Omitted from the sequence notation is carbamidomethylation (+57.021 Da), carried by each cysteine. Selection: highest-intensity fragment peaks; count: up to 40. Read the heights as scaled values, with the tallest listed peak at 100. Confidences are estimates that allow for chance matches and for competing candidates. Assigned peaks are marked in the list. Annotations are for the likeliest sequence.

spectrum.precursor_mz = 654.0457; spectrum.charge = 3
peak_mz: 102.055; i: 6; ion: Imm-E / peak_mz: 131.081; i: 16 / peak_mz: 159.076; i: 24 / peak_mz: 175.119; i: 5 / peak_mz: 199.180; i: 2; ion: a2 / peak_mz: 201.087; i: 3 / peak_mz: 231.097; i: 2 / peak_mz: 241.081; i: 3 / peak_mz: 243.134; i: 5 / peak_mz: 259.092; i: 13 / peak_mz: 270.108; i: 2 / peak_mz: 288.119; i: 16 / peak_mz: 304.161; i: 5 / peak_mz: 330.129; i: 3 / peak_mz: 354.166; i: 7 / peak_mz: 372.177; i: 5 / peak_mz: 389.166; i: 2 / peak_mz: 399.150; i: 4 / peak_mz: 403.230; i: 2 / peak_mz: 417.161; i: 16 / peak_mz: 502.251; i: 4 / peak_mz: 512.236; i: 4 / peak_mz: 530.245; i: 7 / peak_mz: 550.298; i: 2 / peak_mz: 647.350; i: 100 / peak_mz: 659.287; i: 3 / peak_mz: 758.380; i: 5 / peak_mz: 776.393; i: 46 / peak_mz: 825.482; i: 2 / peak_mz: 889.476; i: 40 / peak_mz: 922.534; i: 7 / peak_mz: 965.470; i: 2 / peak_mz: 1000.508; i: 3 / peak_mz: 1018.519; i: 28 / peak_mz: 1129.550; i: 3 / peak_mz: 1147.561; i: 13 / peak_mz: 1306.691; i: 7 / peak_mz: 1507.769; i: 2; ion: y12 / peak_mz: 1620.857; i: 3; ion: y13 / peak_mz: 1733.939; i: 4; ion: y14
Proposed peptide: LLIISTQPYKEEEIRK [tentative]
Measured neutral mass: 1959.115 Da

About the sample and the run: Origin (species): Nicotiana benthamiana. Conditions of this sample: material: leaf nuclear fractions and isolated Cajal bodies; extract: fluorescence-activated sorted nuclei and particles, crosslink reversed; method: label-free, Orbitrap Exploris 480, top20 HCD; pooled peak list. Proteolytic enzyme: trypsin. Peaks come from MaxQuant's processed lists, in which most multiply charged fragments are given as 1+.